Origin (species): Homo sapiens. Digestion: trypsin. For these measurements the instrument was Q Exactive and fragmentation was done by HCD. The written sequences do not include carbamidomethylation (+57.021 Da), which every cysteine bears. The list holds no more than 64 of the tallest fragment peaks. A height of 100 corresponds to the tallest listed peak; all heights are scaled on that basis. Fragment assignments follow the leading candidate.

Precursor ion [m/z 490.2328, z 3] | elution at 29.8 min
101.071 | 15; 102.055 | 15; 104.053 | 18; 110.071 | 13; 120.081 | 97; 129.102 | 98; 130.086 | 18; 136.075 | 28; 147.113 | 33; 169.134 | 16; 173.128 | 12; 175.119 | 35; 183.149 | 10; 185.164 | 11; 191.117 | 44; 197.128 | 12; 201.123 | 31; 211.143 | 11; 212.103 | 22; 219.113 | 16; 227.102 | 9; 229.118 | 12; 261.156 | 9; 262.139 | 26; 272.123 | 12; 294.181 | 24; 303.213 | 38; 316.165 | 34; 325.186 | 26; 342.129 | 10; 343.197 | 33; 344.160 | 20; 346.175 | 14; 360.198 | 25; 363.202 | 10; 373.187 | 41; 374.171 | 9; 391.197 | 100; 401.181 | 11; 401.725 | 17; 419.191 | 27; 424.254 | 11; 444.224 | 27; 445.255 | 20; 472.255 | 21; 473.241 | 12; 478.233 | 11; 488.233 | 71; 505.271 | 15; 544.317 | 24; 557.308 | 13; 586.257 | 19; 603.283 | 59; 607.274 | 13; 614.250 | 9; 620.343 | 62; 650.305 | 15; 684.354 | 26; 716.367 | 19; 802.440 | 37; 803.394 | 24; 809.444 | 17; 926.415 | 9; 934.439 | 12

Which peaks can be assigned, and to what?
175.119 is y1 +R, 360.198 is y3 +GQ, 603.283 is y5 +NE, 716.367 is y6 +I, 803.394 is y7 +S, 934.439 is y8 +M, 219.113 is b2 +AF, 586.257 is y5-NH3, 191.117 is a2, 101.071 is immonium Q, 102.055 is immonium E, 104.053 is immonium M, 120.081 is immonium F

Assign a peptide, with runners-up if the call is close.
{"AFSTQMSINEGQR": "firm"}

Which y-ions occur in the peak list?
y1, y3, y5, y6, y7 and y8.

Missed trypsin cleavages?
Count: 0.

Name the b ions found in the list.
b2.